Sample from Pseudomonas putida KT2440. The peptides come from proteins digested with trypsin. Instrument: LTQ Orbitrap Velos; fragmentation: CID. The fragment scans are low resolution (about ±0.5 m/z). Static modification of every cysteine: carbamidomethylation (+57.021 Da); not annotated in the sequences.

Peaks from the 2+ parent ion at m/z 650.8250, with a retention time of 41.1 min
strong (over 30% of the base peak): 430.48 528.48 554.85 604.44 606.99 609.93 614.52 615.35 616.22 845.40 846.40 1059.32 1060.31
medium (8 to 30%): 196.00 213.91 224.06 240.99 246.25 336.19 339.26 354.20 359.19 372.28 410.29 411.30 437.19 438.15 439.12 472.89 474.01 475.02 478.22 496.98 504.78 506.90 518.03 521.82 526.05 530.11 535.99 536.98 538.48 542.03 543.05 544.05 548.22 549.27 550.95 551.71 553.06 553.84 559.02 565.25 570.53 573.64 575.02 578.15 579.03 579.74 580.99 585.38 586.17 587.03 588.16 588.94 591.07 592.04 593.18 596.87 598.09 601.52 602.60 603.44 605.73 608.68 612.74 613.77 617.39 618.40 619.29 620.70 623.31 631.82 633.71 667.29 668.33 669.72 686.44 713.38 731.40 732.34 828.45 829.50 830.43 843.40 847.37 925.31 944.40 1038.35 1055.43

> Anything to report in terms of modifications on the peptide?
None.

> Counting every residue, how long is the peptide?
12 amino acid residues.

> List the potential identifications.
QLDVNDGEALAR
Assignment confidence: 99%

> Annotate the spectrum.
{"845.40": "y8", "846.40": "y8 M+1", "1059.32": "y10", "430.48": "y4", "439.12": "b4-NH3", "667.29": "b6-H2O", "731.40": "y7", "944.40": "y9", "246.25": "y2", "359.19": "y3", "668.33": "b6-H2O M+1", "1055.43": "b10", "438.15": "b4-H2O", "925.31": "b9-NH3", "224.06": "b2-H2O"}